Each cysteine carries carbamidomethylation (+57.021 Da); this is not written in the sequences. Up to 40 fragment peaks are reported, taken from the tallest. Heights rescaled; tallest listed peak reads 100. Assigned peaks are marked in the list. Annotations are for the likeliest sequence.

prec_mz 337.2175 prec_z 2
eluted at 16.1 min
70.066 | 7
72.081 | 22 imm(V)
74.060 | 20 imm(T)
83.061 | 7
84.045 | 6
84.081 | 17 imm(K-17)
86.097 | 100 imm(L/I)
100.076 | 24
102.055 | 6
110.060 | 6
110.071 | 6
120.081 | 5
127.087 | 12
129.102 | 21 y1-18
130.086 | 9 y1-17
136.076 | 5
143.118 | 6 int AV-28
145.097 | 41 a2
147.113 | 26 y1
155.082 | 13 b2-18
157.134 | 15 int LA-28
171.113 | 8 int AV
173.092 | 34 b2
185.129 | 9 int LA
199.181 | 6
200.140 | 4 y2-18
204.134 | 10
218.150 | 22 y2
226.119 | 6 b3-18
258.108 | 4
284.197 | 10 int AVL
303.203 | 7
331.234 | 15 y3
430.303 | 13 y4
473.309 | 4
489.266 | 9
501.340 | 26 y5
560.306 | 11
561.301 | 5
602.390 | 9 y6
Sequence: ATAVLAK
Assignment confidence: high, 99%
Modified residues: none
Chemical formula: C30H56N8O9
Share of listed intensity explained: 76%
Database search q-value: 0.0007
Observed mass: 672.420 Da
Order not fixed by the main ion series: none

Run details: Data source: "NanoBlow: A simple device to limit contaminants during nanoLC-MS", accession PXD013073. The specimen is from Mus musculus. Sample conditions: material: brain tryptic digest; dose: 100 ng peptide injected. The peptides come from proteins digested with trypsin. Which instrument and fragmentation? Q Exactive and HCD.